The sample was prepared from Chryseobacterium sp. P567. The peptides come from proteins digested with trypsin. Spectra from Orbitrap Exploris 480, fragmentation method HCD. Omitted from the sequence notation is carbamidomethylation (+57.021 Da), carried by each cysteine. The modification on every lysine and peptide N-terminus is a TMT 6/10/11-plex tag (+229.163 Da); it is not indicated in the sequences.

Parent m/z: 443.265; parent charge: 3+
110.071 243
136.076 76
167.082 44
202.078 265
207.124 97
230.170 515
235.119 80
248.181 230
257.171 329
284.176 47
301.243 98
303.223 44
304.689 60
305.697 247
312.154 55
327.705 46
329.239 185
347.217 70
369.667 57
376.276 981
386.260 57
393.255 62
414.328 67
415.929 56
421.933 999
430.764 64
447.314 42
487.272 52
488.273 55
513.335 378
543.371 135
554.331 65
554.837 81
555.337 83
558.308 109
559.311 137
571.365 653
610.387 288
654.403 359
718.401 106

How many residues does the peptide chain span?
Length: 7 residues.

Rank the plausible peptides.
VIEM[+15.9949]PHK (95%)

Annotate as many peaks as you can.
  110.071 H immonium
  207.124 internal-PH-CO
  230.170 whole tag
  235.119 internal-PH
  257.171 y2^2
  301.243 a1
  305.697 y3^2
  329.239 b1
  376.276 y1
  414.328 a2
  421.933 precursor-CH4SO^3
  513.335 y2
  543.371 a3
  571.365 b3
  610.387 y3
  654.403 b4-CH4SO
  718.401 b4

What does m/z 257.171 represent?
The peak at m/z 257.171 belongs to y2^2, i.e. the last 2 residues (HK), charge 2+.